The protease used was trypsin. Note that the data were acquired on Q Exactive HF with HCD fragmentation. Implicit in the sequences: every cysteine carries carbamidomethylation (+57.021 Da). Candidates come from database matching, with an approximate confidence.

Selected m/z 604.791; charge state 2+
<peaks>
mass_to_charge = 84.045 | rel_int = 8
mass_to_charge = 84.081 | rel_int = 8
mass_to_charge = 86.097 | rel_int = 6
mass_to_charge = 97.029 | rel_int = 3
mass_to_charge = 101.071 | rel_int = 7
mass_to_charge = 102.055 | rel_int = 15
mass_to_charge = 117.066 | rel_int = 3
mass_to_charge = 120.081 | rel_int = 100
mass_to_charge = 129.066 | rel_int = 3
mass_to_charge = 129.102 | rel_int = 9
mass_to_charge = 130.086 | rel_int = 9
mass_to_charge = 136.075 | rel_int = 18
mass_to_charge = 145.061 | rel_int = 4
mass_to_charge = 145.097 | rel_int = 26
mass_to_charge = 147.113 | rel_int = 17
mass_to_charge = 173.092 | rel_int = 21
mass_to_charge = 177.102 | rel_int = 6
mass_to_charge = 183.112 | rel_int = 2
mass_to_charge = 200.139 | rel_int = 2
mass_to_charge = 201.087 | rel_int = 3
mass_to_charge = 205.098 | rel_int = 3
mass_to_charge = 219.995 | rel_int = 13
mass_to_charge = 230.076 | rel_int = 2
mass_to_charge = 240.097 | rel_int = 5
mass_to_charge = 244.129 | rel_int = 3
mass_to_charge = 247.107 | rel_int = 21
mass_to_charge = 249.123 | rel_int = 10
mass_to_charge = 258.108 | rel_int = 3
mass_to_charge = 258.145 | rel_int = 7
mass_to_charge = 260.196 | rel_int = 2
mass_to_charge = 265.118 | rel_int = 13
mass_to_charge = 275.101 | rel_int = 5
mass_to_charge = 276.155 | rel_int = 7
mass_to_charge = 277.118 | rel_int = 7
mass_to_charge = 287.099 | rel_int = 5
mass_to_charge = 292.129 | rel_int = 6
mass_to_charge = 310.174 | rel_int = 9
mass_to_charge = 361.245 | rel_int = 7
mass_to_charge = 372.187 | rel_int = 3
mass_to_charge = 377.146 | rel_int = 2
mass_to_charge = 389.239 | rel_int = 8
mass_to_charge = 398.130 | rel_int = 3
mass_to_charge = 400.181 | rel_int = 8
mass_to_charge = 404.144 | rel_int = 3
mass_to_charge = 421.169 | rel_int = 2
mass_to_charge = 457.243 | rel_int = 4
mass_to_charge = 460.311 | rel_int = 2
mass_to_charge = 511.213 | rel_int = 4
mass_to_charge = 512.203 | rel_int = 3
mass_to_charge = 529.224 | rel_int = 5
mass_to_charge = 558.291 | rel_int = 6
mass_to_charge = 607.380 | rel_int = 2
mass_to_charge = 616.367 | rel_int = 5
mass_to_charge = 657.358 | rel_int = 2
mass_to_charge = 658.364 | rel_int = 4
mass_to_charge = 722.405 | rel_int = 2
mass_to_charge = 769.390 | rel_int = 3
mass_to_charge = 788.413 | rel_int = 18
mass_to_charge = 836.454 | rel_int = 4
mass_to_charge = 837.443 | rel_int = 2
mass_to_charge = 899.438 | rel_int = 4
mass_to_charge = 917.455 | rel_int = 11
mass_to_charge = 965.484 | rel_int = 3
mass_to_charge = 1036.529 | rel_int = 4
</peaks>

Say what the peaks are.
{"147.11": "y1 +K", "276.16": "y2 +E", "389.24": "y3 +I", "616.37": "y5 +NL", "788.41": "y7 +GD", "917.46": "y8 +E", "145.06": "b2 +SG", "292.13": "b3 +F", "421.17": "b4 +E", "129.10": "y1-H2O", "130.09": "y1-NH3", "258.15": "y2-H2O", "899.44": "y8-H2O", "117.07": "a2", "287.10": "int(GDN)", "400.18": "int(GDNL)", "84.05": "imm E-H2O", "84.08": "imm K-NH3", "86.10": "imm L/I", "102.06": "imm E", "120.08": "imm F"}

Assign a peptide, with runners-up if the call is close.
#1 SGFEGDNLIEK (very high)

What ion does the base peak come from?
The ion at m/z 120.081 is imm F, corresponding to the immonium ion of phenylalanine.

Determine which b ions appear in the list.
b2, b3 and b4.

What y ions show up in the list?
y1, y2, y3, y5, y7 and y8.